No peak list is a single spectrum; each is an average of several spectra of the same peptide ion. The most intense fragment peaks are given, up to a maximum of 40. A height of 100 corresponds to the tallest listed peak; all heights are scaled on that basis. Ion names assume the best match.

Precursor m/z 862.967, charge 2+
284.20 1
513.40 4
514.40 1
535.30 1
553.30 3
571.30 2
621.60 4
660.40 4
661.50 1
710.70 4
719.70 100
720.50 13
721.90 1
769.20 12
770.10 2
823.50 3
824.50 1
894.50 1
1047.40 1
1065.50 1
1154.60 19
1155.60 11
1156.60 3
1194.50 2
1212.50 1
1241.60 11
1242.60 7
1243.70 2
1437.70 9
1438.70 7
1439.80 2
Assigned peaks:
y5 513.40
y6 +F 660.40
y7 +Y 823.50
y10 +PYA 1154.60
y11 +S 1241.60
y11^2+ 621.60
y13 +PV 1437.70
y13^2+ 719.70
y14^2+ +V 769.20
b6 571.30
b10 1065.50
b11 +F 1212.50
b6-H2O 553.30
y5 isotope 514.40
y6 isotope 661.50
y7 isotope 824.50
y10 isotope 1155.60
y11 isotope 1242.60
y13 isotope 1438.70
Peptide call: TSVPVSPYAYFPVGLK (prob. 99%)
PTMs: none
Bonds covered: 7 of 15
Stretches of unproven order: T1-S2, P4-V5, P7-A9, P12-K16

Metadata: Organism: Rattus norvegicus. Fragmentation mode: CID. Fragment tolerance: 0.5 m/z.